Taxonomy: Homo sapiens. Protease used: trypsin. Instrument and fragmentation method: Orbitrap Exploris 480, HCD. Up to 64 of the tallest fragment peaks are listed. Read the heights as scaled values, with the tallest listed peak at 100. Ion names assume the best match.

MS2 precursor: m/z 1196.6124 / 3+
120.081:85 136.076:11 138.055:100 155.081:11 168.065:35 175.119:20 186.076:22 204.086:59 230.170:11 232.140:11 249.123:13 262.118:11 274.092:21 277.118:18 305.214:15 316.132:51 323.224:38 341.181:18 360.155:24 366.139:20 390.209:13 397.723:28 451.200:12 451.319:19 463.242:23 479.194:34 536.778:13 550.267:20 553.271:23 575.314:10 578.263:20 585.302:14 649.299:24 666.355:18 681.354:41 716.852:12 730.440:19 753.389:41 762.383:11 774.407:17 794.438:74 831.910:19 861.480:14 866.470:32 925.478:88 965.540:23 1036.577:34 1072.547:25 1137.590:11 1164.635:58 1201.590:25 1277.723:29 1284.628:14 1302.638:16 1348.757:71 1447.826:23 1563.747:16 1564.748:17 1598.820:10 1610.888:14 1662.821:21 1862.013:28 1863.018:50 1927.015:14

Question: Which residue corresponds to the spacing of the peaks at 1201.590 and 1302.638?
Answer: The gap is 101.048, which matches threonine (T), residue mass 101.048.

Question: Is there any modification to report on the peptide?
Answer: Yes. To report: a TMTpro tag on the N-terminus, oxidation on M1 and oxidation on M14.

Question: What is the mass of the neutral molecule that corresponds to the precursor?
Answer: The neutral mass is 3586.815 Da, from (m/z − 1.00728) × 3.

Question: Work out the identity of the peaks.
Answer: [(120.081, "imm. F"), (136.076, "imm. Y"), (175.119, "y1"), (232.140, "y2"), (249.123, "internal-TF"), (262.118, "internal-FN"), (277.118, "internal-FE"), (305.214, "whole tag"), (316.132, "internal-PAM[Oxidation]"), (390.209, "y4"), (479.194, "internal-PAM[Oxidation]Y"), (553.271, "y5"), (578.263, "internal-PAM[Oxidation]YV"), (649.299, "internal-PAM[Oxidation]YVA"), (666.355, "y6"), (681.354, "b3"), (730.440, "b4-CH4SO"), (753.389, "y7"), (794.438, "b4"), (861.480, "b5-CH4SO"), (866.470, "y8"), (925.478, "b5"), (965.540, "y9"), (1036.577, "y10"), (1072.547, "b6"), (1137.590, "b7-CH4SO"), (1164.635, "y11"), (1201.590, "b7"), (1277.723, "y12"), (1284.628, "b8-H2O"), (1302.638, "b8"), (1348.757, "y13"), (1447.826, "y14"), (1563.747, "b10"), (1564.748, "b10 M+1"), (1598.820, "b11-CH4SO"), (1610.888, "y15"), (1662.821, "b11"), (1862.013, "y18-CH4SO"), (1863.018, "y18-CH4SO M+1")]

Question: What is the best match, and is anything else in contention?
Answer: [TMTpro]-M[Oxidation]TQIMFETFNVPAM[Oxidation]YVAIQAVLSLYASGR
Match probability: 99%